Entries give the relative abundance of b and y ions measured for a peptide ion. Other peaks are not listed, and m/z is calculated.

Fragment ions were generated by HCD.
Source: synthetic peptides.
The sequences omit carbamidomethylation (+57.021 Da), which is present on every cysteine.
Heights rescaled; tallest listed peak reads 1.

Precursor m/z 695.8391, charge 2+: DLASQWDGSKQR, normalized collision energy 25
[175.119, 0.130] "y1"
[229.118, 0.535] "b2"
[300.155, 0.430] "b3"
[303.178, 0.107] "y2"
[387.187, 0.155] "b4"
[431.272, 0.061] "y3"
[438.720, 0.057] "y7++"
[502.749, 0.117] "y8++"
[515.246, 0.140] "b5"
[518.305, 0.045] "y4"
[546.265, 0.778] "y9++"
[575.326, 0.591] "y5"
[581.784, 1.000] "y10++"
[638.326, 0.554] "y11++"
[690.353, 0.545] "y6"
[701.325, 0.102] "b6"
[816.352, 0.139] "b7"
[876.432, 0.829] "y7"
[960.406, 0.027] "b9"
[1004.491, 0.312] "y8"
[1088.501, 0.029] "b10"
[1091.523, 0.422] "y9"
[1162.560, 0.205] "y10"
[1216.559, 0.092] "b11"

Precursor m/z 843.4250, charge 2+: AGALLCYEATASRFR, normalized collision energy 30
[129.066, 0.076] "b2"
[175.119, 1.000] "y1"
[200.103, 0.416] "b3"
[313.187, 0.801] "b4"
[404.725, 0.106] "y7++"
[426.271, 0.163] "b5"
[630.793, 0.149] "y10++"
[687.335, 0.183] "y11++"
[779.396, 0.182] "y13++"
[808.442, 0.594] "y7"
[1100.548, 0.110] "y9"
[1260.579, 0.171] "y10"

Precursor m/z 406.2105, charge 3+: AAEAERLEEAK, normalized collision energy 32
[143.081, 0.570] "b2"
[147.113, 1.000] "y1"
[218.150, 0.866] "y2"
[437.735, 0.093] "y7++"
[473.254, 0.538] "y8++"
[537.775, 0.989] "y9++"
[573.293, 0.543] "y10++"
[945.500, 0.142] "y8"
[999.474, 0.141] "b9"

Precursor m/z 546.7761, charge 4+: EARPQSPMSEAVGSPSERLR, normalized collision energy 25
[175.119, 0.034] "y1"
[335.169, 0.217] "b6++"
[383.696, 0.414] "b7++"
[422.735, 0.042] "y7++"
[449.216, 0.108] "b8++"
[451.246, 0.383] "y8++"
[454.241, 0.065] "b4"
[492.732, 0.062] "b9++"
[500.780, 0.271] "y9++"
[505.924, 0.172] "y14+++"
[536.299, 0.442] "y10++"
[557.253, 0.060] "b10++"
[592.772, 0.076] "b11++"
[600.820, 0.278] "y11++"
[644.336, 1.000] "y12++"
[669.331, 0.451] "b6"
[709.856, 0.101] "y13++"
[758.383, 0.148] "y14++"
[897.425, 0.043] "b8"

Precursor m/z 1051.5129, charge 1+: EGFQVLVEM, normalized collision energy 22
[279.101, 0.013] "y2"
[334.140, 0.008] "b3"
[378.169, 0.012] "y3"
[462.198, 0.109] "b4"
[491.253, 0.029] "y4"
[561.267, 0.400] "b5"
[590.322, 0.065] "y5"
[674.351, 0.684] "b6"
[718.380, 0.031] "y6"
[773.419, 1.000] "b7"
[865.449, 0.015] "y7"
[902.462, 0.476] "b8"

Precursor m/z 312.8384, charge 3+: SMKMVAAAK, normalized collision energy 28
[147.113, 1.000] "y1"
[180.616, 0.082] "y4++"
[218.150, 0.693] "y2"
[219.080, 0.102] "b2"
[289.187, 0.666] "y3"
[347.175, 0.142] "b3"
[360.224, 0.691] "y4"
[459.293, 0.181] "y5"
[478.215, 0.596] "b4"
[577.284, 0.167] "b5"
[590.333, 0.208] "y6"

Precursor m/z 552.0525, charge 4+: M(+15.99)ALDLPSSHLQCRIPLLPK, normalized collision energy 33
[147.113, 0.196] "y1"
[219.080, 0.307] "b2"
[244.166, 0.825] "y2"
[332.164, 0.173] "b3"
[357.250, 0.041] "y3"
[447.191, 0.060] "b4"
[458.939, 0.077] "y11+++"
[516.961, 0.041] "y13+++"
[549.312, 1.000] "y14+++"
[567.386, 0.062] "y5"
[587.006, 0.260] "y15+++"
[619.376, 0.150] "y10++"
[625.349, 0.096] "y16+++"
[687.906, 0.123] "y11++"
[731.422, 0.086] "y12++"
[774.938, 0.261] "y13++"
[823.464, 0.654] "y14++"
[937.519, 0.067] "y16++"

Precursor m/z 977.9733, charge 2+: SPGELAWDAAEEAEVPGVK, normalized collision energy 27
[147.113, 0.033] "y1"
[185.092, 0.039] "b2"
[242.114, 0.047] "b3"
[246.181, 0.013] "y2"
[303.203, 0.027] "y3"
[371.156, 0.212] "b4"
[400.255, 1.000] "y4"
[484.240, 0.221] "b5"
[499.324, 0.142] "y5"
[555.277, 0.284] "b6"
[628.366, 0.043] "y6"
[699.404, 0.077] "y7"
[741.357, 0.132] "b7"
[828.446, 0.088] "y8"
[856.384, 0.115] "b8"
[927.421, 0.061] "b9"
[934.457, 0.070] "y18++"
[957.489, 0.123] "y9"
[998.458, 0.046] "b10"
[1028.526, 0.167] "y10"
[1099.563, 0.199] "y11"
[1127.500, 0.034] "b11"
[1214.590, 0.325] "y12"
[1256.543, 0.037] "b12"
[1327.580, 0.023] "b13"
[1400.669, 0.355] "y13"
[1456.623, 0.063] "b14"
[1471.706, 0.237] "y14"
[1555.691, 0.101] "b15"
[1584.790, 0.092] "y15"
[1770.854, 0.019] "y17"

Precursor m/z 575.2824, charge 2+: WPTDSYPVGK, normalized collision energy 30
[147.113, 0.073] "y1"
[204.134, 0.437] "y2"
[284.139, 0.132] "b2"
[303.203, 0.066] "y3"
[385.187, 0.042] "b3"
[400.255, 0.882] "y4"
[482.243, 0.779] "y9++"
[500.214, 0.028] "b4"
[563.319, 0.170] "y5"
[650.351, 0.231] "y6"
[750.309, 0.079] "b6"
[765.378, 0.458] "y7"
[866.425, 0.599] "y8"
[963.478, 1.000] "y9"

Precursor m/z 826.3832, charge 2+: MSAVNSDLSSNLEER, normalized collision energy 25
[175.119, 0.048] "y1"
[219.080, 0.032] "b2"
[290.117, 0.479] "b3"
[304.162, 0.084] "y2"
[389.185, 0.197] "b4"
[433.204, 0.113] "y3"
[503.228, 0.079] "b5"
[546.288, 0.080] "y4"
[660.331, 0.103] "y5"
[681.828, 0.081] "y12++"
[705.287, 0.038] "b7"
[717.347, 0.036] "y13++"
[747.363, 0.241] "y6"
[818.371, 0.101] "b8"
[834.395, 0.557] "y7"
[947.479, 0.274] "y8"
[1062.506, 0.368] "y9"
[1149.538, 0.496] "y10"
[1263.581, 1.000] "y11"
[1362.650, 0.156] "y12"
[1433.687, 0.033] "y13"

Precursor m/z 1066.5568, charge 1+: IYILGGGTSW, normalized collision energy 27
[205.097, 0.057] "y1"
[277.155, 0.906] "b2"
[292.129, 0.299] "y2"
[390.239, 1.000] "b3"
[393.177, 0.064] "y3"
[450.198, 0.033] "y4"
[503.323, 0.139] "b4"
[507.220, 0.132] "y5"
[560.344, 0.148] "b5"
[564.241, 0.707] "y6"
[617.366, 0.145] "b6"
[674.387, 0.208] "b7"
[677.325, 0.803] "y7"
[775.435, 0.228] "b8"
[790.409, 0.311] "y8"
[862.467, 0.120] "b9"
[953.473, 0.046] "y9"